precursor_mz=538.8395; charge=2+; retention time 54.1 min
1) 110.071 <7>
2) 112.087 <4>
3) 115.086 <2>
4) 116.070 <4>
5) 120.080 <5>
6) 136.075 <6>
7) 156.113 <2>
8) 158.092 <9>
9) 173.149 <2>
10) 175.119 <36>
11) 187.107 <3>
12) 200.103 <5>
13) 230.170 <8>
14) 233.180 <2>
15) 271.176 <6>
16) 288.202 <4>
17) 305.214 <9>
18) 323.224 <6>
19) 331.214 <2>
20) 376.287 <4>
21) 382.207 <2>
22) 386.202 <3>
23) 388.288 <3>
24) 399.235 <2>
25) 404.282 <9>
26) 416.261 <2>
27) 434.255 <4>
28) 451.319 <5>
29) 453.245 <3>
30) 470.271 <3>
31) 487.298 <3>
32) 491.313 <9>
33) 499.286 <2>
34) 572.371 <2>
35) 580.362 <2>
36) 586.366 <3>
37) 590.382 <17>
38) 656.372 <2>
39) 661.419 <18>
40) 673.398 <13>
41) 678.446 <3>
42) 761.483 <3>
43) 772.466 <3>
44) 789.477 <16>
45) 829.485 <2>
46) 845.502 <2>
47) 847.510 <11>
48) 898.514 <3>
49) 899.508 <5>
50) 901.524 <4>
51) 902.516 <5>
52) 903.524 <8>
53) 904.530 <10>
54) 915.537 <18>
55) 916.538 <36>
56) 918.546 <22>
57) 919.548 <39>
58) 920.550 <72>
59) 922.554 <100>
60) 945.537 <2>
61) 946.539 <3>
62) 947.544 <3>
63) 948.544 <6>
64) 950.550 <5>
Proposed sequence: [TMTpro]-VSVAQLR
Match confidence: firm
Molecular formula: C41[13C]7H86N12[15N]2O13 | Theoretical neutral mass: 1075.6674 Da | Backbone bonds with an ion: 6 of 6 | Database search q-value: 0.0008 | From protein: Supervillin (SVIL, O95425) | Position in protein: 592-598 | Measured neutral mass: 1075.664 Da | Order not fixed by the main ion series: none
Assignments:
| m/z | ion |
|---|---|
| 175.12 | y1 |
| 661.42 | b4 |
| 590.38 | b3 |
| 789.48 | b5 |
| 673.40 | y6 |
| 404.28 | b1 |
| 158.09 | y1-NH3 |
| 305.21 | whole tag |
| 491.31 | b2 |
| 271.18 | y2-NH3 |
| 376.29 | a1 |
| 288.20 | y2 |
| 112.09 | imm(R-NH3) |
| 470.27 | y4-NH3 |
| 586.37 | y5 |
| 487.30 | y4 |
| 761.48 | a5 |
| 386.20 | int(SVAQ) |
| 656.37 | y6-NH3 |
| 572.37 | b3-H2O |
| 399.24 | y3-NH3 |
| 416.26 | y3 |

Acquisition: The sample was sourced from Homo sapiens. Digestion protease: trypsin. Peptides were fragmented with HCD and the spectra were recorded on Orbitrap Exploris 480.